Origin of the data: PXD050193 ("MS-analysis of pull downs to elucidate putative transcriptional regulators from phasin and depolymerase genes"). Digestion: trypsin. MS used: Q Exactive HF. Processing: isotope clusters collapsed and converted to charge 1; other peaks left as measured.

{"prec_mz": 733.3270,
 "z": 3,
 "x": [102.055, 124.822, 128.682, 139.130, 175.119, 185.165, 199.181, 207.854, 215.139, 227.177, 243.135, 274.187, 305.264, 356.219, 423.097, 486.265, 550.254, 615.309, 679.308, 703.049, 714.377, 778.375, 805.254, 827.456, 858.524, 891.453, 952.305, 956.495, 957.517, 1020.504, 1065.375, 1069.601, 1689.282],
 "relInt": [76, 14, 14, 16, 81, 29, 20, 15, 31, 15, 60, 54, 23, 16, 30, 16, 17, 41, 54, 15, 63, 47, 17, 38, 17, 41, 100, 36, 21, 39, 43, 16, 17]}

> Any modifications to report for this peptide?
Modified: yes (carbamidomethylation on C1, oxidation on M3 and oxidation on M15).

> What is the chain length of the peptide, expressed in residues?
Length: 18 residues.

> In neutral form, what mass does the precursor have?
Subtract 1.00728 from the m/z and multiply the result by 3: 2196.959 Da.

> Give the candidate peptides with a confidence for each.
C[Carbamidomethyl]DM[Oxidation]VDDAELLELVEM[Oxidation]EVR, 0.99

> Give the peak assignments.
175.12  y1
274.19  y2
679.31  y5
778.38  y6
891.45  y7
1020.50  y8
423.10  b3
952.31  b8
1065.38  b9
486.27  y4-64
615.31  y5-64
714.38  y6-64
827.46  y7-64
805.25  b7-18
199.18  LL-28 internal
215.14  EL-28 internal
227.18  LL internal
243.14  EL internal
356.22  ELL internal
102.06  Imm-E

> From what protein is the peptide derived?
Elongation factor Tu (tuf1, Q0K5Z9), residues 138 to 155.

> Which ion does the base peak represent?
m/z 952.305 = b8; the first 8 residues (CDMVDDAE), charge 1+.

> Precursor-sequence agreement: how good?
Against the calculated m/z of 733.3269, the error is +0.1 ppm.